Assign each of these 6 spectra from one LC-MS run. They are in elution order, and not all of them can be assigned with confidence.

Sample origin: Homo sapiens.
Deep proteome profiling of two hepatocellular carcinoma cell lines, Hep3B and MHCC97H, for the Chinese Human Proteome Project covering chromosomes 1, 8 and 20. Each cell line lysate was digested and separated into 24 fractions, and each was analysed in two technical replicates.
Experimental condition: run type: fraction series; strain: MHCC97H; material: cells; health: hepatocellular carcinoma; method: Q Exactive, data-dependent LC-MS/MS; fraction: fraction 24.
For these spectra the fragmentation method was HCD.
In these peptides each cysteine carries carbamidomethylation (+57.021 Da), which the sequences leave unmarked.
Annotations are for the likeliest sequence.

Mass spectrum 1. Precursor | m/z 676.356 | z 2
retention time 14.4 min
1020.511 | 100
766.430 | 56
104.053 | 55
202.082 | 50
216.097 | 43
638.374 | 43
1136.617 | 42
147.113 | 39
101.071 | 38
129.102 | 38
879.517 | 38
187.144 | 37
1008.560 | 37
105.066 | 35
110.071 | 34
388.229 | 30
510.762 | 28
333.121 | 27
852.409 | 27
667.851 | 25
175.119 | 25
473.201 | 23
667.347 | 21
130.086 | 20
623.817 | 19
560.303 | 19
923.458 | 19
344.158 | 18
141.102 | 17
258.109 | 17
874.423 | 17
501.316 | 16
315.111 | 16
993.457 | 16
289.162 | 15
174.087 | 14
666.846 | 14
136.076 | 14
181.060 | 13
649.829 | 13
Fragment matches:
imm. Q	101.071
imm. H	110.071
y(1)	175.119
b(2)	216.097
internal QE	258.109
y(2)	289.162
b(3)	344.158
y(3)	388.229
b(4)	473.201
y(4)	501.316
y(9)-NH3++	560.303
y(5)	638.374
parent-H2O++	667.347
parent-NH3++	667.851
y(6)	766.430
y(7)	879.517
y(8)	1008.560
y(9)	1136.617
Proposed peptide: SQQEIQHIVNR, 0.99
Cleavages seen: 9 of 10; Neutral mass: 1350.697 Da

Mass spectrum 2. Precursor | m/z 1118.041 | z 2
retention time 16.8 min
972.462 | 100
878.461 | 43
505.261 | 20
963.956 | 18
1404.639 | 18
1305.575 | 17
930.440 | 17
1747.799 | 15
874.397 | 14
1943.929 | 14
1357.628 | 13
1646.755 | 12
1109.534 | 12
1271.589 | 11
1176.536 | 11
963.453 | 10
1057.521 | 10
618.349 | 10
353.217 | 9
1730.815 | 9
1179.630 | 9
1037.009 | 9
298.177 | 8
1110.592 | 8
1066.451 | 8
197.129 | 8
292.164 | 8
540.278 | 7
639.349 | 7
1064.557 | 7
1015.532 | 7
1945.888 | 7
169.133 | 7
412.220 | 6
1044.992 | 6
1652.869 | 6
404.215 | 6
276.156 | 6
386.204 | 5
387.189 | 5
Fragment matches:
internal PV-CO	169.133
internal PV	197.129
y(2)	276.156
b(2)	292.164
internal PVT	298.177
y(3)-H2O	386.204
y(3)-NH3	387.189
y(3)	404.215
internal PVTN	412.220
y(4)	505.261
y(5)	618.349
y(14)++	874.397
y(7)	878.461
y(16)-H2O++	963.453
y(16)-NH3++	963.956
y(16)++	972.462
y(8)	1015.532
b(17)++	1044.992
parent-NH3++	1109.534
b(11)	1357.628
y(13)	1646.755
b(14)	1730.815
y(14)	1747.799
y(16)	1943.929
Proposed peptide: YKPVTNQ[+0.9840]VECHPYLTQEK, 0.55; YKPVTN[+0.9840]QVECHPYLTQEK, 0.45
Localization is not certain.
Neutral mass: 2234.067 Da

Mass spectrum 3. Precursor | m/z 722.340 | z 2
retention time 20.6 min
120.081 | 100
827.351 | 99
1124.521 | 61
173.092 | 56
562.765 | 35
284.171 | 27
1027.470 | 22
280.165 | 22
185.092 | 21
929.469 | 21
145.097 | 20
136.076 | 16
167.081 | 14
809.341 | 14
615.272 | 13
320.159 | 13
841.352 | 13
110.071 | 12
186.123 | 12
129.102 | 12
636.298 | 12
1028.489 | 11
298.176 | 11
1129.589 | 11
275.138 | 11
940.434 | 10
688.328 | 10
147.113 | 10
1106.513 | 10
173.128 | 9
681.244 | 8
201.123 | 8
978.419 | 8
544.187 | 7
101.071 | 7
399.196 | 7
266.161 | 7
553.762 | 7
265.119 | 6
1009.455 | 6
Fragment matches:
imm. H	110.071
imm. F	120.081
y(1)-H2O	129.102
a(2)	145.097
y(1)	147.113
internal PS-H2O	167.081
b(2)	173.092
internal SL-CO	173.128
internal PS	185.092
internal SL	201.123
y(2)-H2O	266.161
internal PSL-H2O	280.165
y(2)	284.171
internal PSL	298.176
b(3)	320.159
y(3)	399.196
internal PDTDD	544.187
y(10)-H2O++	553.762
y(10)++	562.765
y(5)	615.272
y(11)++	636.298
internal PDTDDH	681.244
y(7)-H2O	809.341
y(7)	827.351
y(8)	940.434
y(9)-H2O	1009.455
y(9)	1027.470
y(10)-H2O	1106.513
y(10)	1124.521
Proposed peptide: TAFPSLPDTDDHK, 0.99
Cleavages seen: 9 of 12; Neutral mass: 1442.665 Da

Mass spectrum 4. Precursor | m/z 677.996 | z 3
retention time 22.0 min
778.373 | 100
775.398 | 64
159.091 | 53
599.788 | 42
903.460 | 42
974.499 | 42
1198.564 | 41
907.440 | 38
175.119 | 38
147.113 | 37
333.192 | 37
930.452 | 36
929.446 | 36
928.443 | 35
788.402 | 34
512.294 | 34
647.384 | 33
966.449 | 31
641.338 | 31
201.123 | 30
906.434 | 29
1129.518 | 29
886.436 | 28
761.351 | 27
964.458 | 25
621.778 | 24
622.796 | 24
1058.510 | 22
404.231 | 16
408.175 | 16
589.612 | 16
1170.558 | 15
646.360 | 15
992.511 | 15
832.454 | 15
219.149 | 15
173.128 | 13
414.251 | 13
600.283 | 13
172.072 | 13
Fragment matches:
y(1)	147.113
imm. W	159.091
y(2)	333.192
y(3)	404.231
b(3)	414.251
y(5)	646.360
y(6)	775.398
y(7)-NH3	886.436
y(7)	903.460
b(8)	929.446
b(8) M+1	930.452
y(8)	974.499
b(9)	1058.510
b(10)	1129.518
Proposed peptide: KWVQGNTDEAQEELAWK, 0.99
Cleavages seen: 9 of 16; Neutral mass: 2030.966 Da

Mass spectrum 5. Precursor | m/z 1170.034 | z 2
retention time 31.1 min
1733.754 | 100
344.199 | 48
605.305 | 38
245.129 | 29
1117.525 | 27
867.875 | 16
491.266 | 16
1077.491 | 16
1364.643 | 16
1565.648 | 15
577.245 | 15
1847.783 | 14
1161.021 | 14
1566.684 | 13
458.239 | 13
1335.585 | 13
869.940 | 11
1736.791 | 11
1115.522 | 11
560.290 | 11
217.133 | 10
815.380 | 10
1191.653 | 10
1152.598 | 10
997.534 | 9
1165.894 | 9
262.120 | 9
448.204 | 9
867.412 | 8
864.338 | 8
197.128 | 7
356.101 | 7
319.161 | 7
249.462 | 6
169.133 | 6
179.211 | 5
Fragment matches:
internal PV-CO	169.133
internal PV	197.128
a(2)	217.133
b(2)	245.129
internal FN	262.120
y(3)	319.161
b(3)	344.199
y(4)	448.204
internal PVFN	458.239
b(4)	491.266
y(5)	577.245
b(5)	605.305
y(9)	1077.491
b(10)-NH3	1115.522
parent-NH3++	1161.021
y(11)	1335.585
y(13)	1565.648
y(15)	1733.754
y(16)	1847.783
Proposed peptide: FPVFNPATEEELCQVEEGDK as its M+1 isotope, 0.90
Cleavages seen: 10 of 19; Neutral mass: 2338.053 Da (M+1 peak)

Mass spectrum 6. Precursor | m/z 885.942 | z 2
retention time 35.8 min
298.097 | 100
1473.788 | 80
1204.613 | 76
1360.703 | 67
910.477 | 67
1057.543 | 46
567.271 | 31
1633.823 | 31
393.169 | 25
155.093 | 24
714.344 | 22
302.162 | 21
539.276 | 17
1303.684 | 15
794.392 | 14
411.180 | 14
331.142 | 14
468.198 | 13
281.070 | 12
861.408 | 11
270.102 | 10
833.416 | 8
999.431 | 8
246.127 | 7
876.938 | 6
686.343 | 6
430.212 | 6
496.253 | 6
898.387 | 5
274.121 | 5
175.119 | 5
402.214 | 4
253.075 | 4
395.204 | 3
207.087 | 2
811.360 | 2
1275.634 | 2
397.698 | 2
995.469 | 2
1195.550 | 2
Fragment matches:
y(1)	175.119
internal CL-CO	246.127
a(2)	270.102
internal CL	274.121
b(2)	298.097
internal CLG	331.142
b(3)-H2O	393.169
b(3)	411.180
internal CLGV	430.212
b(4)	468.198
y(4)	496.253
a(5)	539.276
b(5)	567.271
a(6)	686.343
b(6)	714.344
a(7)	833.416
b(7)	861.408
parent-H2O++	876.938
y(8)	910.477
b(11)	1275.634
y(11)	1303.684
y(12)	1360.703
y(13)	1473.788
y(14)	1633.823
Proposed peptide: HCLGVFFPVFAYASR, 0.99
Cleavages seen: 9 of 14; Neutral mass: 1769.869 Da